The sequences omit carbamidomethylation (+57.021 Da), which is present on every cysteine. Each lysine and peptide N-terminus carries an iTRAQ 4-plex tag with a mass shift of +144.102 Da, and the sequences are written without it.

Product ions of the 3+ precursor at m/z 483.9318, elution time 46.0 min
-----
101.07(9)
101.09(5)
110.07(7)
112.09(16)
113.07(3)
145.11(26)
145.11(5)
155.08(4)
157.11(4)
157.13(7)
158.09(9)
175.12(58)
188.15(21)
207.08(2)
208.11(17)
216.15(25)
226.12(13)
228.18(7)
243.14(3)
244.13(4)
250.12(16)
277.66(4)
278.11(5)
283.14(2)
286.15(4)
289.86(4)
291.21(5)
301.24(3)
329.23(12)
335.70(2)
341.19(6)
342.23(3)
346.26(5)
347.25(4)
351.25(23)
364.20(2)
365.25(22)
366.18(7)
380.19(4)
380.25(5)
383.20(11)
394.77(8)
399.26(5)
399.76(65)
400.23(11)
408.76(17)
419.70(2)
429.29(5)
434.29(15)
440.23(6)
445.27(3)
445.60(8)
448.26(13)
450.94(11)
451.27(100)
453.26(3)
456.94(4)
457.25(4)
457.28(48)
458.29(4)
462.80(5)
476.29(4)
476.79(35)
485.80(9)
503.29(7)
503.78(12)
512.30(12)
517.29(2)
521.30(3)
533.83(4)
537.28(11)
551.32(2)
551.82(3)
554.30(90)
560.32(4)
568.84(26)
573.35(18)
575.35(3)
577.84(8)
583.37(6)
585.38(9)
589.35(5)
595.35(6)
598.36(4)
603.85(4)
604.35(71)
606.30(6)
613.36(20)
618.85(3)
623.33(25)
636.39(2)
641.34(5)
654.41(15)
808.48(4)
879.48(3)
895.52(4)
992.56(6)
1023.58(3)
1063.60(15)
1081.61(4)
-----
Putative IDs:
1) ALQKS(ph)PGPQR: high, 99%
Formula: C54[13C]6H105N18[15N]2O19P; Theoretical neutral mass: 1448.7744 Da; Precursor mass error: -0.6 ppm; Explained intensity: 55%; Bonds covered: 7 of 9; Species: Mus musculus; Precursor neutral mass: 1448.774 Da; Residues the ladder does not order: Q3-K4, P8-Q9
Peak assignments:
451.27 → p-H3PO4+++
554.30 → y5
399.76 → b5-H3PO4++
175.12 → y1
476.79 → b7-H3PO4++
145.11 → tag ion
568.84 → y9-H3PO4++
623.33 → y6-H3PO4
216.15 → b1
365.25 → b4++
188.15 → a1
112.09 → Imm-R-NH3
448.26 → y7-H3PO4++
226.12 → int. PQ
512.30 → y8-H3PO4++
329.23 → b2
537.28 → y5-NH3
400.23 → y3
383.20 → y3-NH3
158.09 → y1-NH3
101.07 → Imm-Q
440.23 → y4-NH3
589.35 → b9-H3PO4++
429.29 → a3
457.25 → y4
380.19 → int. PGPQ
155.08 → int. PG
157.11 → y1-H2O
286.15 → y2-NH3
277.66 → y5++
895.52 → y7-H3PO4
301.24 → a2
1023.58 → y8-H3PO4
283.14 → int. GPQ

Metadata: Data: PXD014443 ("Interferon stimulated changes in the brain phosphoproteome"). Organism of origin: Mus musculus. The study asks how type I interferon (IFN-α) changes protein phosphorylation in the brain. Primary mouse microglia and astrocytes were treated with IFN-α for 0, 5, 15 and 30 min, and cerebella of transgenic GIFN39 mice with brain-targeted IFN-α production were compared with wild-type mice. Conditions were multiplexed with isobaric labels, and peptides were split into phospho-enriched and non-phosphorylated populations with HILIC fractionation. Experimental condition: material: primary astrocytes; extract: singly phosphorylated peptides; fraction: 2. Cleavage enzyme: trypsin. The instrument was Q Exactive.